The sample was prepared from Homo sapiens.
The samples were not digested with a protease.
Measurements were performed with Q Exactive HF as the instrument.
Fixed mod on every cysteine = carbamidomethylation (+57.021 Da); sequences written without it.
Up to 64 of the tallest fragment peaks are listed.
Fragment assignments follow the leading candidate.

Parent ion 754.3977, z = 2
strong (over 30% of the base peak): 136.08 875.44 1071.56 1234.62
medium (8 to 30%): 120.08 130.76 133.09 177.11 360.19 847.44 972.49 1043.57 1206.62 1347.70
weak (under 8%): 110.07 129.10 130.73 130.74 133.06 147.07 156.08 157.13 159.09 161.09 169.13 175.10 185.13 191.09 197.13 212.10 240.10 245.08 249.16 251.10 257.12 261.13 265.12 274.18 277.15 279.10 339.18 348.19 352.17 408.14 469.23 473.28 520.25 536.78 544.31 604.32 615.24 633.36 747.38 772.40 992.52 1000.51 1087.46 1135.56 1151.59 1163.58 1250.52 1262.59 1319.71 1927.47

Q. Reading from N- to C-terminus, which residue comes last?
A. A (alanine).

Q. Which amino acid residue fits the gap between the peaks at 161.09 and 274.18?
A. The gap is 113.09, which matches leucine or isoleucine (L/I), residue mass 113.08.

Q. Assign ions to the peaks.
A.
161.09,y2 +AA
274.18,y3 +L
633.36,y6 +PVY
520.25,b4
747.38,b7 +VGA
875.44,b9 +GA
972.49,b10 +P
1071.56,b11 +V
1234.62,b12 +Y
1347.70,b13 +L
847.44,a9
1043.57,a11
1206.62,a12
1319.71,a13
157.13,internal LA-CO
169.13,internal PV-CO
185.13,internal LA
197.13,internal PV
249.16,internal YL-CO
257.12,internal GAGA
277.15,internal YL
348.19,internal YLA
360.19,internal PVY
473.28,internal PVYL
544.31,internal PVYLA
136.08,imm Y

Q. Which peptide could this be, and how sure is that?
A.
1. YAERVGAGAPVYLAA (near certain)

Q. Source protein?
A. Histone H2A type 1-C (H2AC6, Q93077), residues 40 to 54; the same sequence is also encoded elsewhere (other genes: 6).